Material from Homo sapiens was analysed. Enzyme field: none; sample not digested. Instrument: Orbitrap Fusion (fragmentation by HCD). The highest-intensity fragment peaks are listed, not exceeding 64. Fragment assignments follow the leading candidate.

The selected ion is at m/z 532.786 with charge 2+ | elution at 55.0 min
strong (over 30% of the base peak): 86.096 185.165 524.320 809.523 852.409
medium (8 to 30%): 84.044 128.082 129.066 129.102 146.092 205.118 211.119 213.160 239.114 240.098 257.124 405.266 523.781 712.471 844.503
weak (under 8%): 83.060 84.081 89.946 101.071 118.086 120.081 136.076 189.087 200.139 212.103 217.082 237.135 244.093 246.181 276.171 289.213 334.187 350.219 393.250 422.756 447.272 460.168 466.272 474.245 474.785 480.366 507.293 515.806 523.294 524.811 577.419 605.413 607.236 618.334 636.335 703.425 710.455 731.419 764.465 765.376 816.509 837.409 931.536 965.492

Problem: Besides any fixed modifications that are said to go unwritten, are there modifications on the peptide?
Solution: None.

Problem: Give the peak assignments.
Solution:
118.086  y1
246.181  y2
393.250  y3
507.293  y4
636.335  y5
765.376  y6
852.409  y7
965.492  y8
213.160  b2
474.245  b8^2+
185.165  a2
523.781  parent-H2O^2+
460.168  int(SEEN)
84.044  immonium E-H2O
84.081  immonium K-NH3
86.096  immonium L/I
120.081  immonium F

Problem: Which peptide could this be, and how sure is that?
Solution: VLSEENFKV
Probability: 0.99

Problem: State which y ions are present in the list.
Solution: y1, y2, y3, y4, y5, y6, y7 and y8.